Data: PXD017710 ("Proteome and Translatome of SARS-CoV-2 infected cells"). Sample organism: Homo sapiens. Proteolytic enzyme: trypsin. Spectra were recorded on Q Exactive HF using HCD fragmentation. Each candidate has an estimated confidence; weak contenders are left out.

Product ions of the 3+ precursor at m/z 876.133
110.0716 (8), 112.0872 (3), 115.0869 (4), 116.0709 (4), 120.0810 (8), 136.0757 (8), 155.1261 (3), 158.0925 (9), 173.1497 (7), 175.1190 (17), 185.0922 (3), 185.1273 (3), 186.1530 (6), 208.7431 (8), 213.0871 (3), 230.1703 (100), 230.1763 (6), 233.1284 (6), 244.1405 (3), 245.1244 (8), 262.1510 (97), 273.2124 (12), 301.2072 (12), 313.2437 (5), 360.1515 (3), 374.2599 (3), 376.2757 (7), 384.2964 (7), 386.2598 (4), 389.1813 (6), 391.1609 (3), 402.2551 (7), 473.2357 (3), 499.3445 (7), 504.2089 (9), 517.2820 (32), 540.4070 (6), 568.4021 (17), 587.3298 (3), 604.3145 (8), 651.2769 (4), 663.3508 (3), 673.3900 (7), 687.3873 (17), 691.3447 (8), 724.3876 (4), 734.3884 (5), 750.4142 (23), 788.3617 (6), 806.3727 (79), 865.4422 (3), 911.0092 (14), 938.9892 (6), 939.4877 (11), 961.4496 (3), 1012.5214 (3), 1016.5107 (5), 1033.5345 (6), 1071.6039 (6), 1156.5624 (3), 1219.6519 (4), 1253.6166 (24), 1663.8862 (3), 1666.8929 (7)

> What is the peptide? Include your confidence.
(+229.16)-ATDSSDPLK(+229.16)PYQDFIIDSR (high, 99%)

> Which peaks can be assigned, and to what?
175.1190: y1; 262.1510: y2; 750.4142: y6; 865.4422: y7; 1156.5624: y9; 1253.6166: y10; 911.0092: y13++; 301.2072: b1; 402.2551: b2; 517.2820: b3; 604.3145: b4; 691.3447: b5; 806.3727: b6; 1016.5107: b8; 687.3873: b9++; 938.9892: b13++; 1012.5214: b14++; 158.0925: y1-NH3; 244.1405: y2-H2O; 245.1244: y2-NH3; 360.1515: y3-NH3; 473.2357: y4-NH3; 788.3617: b6-H2O; 273.2124: a1; 374.2599: a2; 663.3508: a5; 185.0922: DP-CO internal; 213.0871: DP internal; 389.1813: PYQ internal; 391.1609: QDF internal; 504.2089: PYQD internal; 568.4021: PLK(+229.16) internal; 651.2769: PYQDF internal; 112.0872: imm(R-NH3); 120.0810: imm(F); 136.0757: imm(Y); 230.1703: intact tag; 939.4877: b13++ 13C

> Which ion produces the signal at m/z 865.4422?
The peak at m/z 865.4422 comes from y7, that is, the last 7 residues (DFIIDSR), charge 1+.

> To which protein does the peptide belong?
CCA tRNA nucleotidyltransferase 1, mitochondrial (TRNT1, Q96Q11), residues 336 to 354.

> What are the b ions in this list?
b1, b2, b3, b4, b5, b6, b8, b9, b13 and b14.

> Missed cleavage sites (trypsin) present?
No missed sites.